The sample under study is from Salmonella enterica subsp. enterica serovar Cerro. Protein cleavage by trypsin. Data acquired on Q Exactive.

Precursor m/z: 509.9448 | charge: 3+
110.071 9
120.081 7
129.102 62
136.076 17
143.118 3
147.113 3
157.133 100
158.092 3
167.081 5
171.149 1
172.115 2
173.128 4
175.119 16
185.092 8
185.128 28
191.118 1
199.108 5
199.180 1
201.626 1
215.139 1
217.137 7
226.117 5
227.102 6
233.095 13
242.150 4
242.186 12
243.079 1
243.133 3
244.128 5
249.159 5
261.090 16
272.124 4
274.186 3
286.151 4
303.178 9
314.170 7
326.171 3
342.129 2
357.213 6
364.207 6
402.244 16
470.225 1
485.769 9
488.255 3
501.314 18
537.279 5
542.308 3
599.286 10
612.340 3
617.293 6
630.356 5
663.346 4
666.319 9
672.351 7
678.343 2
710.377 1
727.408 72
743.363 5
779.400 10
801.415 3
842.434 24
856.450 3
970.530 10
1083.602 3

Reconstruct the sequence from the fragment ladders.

Precursor: m/z 509.9448; charge: 3+; neutral mass: 1526.813 Da.

y series, reading in from the C-terminus, initial value water plus a proton (19.018):
y1 175.119: +156.101 = R
y2 303.178: +128.059 = Q
y3 402.244: +99.066 = V
y4 501.314: +99.070 = V
y5 630.356: +129.042 = E
y6 727.408: +97.052 = P
y7 842.434: +115.026 = D
y8 970.530: +128.096 = K
From: last y ion; to: whole peptide (MH+); difference: 557.29 = residues not identified by this step

In the b series, reading runs from the N-terminus and begins at a proton (1.007):
b2 185.128: +184.121 = a gap that may be A + L/I (this step gives no order)
b3 314.170: +129.042 = E
b ion 801.415: +487.245 = residues not identified by this step

Joining the ladders at b 314.170 and y 970.530: 244.13 = a gap that may be F + P, or L/I + M (this step gives no order)

Combined: (184.121 Da)E(244.13 Da)KDPEVVQR. These steps give only the mass of each gap.

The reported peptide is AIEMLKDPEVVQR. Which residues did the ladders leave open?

AI weighs 184.121, for the gap of 184.121.
ML weighs 244.125, for the gap of 244.13.
Its calculated mass is 1526.813 Da, and the precursor gives 1526.813.

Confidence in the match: 0.99
Peaks accounted for: 157.133: a2, 727.408: y6, 185.128: b2, 842.434: y7, 501.314: y4, 175.119: y1, 261.090: internal EM, 402.244: y3, 233.095: internal EM-28, 242.186: internal LK, 970.530: y8, 303.178: y2, 485.769: y8^2, 672.351: y11^2, 314.170: b3, 357.213: internal LKD, 227.102: internal PE, 364.207: y6^2, 244.128: internal KD, 630.356: y5, 199.108: internal PE-28, 286.151: y2-17, 663.346: y11-18^2, 542.308: y9^2, 612.340: y5-18, 326.171: internal PEV, 488.255: internal MLKD, 243.133: internal IE, 158.092: y1-17, 801.415: b7, 342.129: internal DPE, 243.079: internal EM-18, 710.377: y6-17, 215.139: internal IE-28, 201.626: y3^2, 470.225: internal KDPE